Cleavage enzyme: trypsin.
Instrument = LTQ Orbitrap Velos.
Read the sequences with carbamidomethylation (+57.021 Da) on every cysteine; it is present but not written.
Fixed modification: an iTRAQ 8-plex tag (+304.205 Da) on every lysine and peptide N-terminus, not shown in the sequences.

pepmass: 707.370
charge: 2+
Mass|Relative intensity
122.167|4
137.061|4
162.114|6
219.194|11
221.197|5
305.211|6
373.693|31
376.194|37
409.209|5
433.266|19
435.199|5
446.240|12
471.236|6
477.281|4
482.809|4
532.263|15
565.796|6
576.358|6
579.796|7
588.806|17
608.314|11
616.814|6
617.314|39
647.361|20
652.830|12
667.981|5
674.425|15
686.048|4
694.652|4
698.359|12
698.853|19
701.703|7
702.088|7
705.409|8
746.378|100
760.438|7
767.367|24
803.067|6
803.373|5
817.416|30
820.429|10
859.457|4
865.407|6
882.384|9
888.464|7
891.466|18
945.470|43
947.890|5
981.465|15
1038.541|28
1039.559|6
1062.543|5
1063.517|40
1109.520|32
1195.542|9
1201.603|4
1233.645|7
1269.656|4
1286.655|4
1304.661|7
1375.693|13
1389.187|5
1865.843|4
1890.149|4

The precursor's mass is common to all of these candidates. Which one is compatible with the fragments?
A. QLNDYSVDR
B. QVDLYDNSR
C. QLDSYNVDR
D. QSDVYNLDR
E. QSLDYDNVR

Option: B; peptide: QVDLYDNSR.

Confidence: fairly high, 95%
Matched peaks: 305.211 -> tag ion | 376.194 -> y3 | 433.266 -> b1 | 647.361 -> b3 | 698.359 -> parent-H2O^2 | 698.853 -> parent-NH3^2 | 760.438 -> b4 | 767.367 -> y6 | 882.384 -> y7 | 981.465 -> y8 | 1038.541 -> b6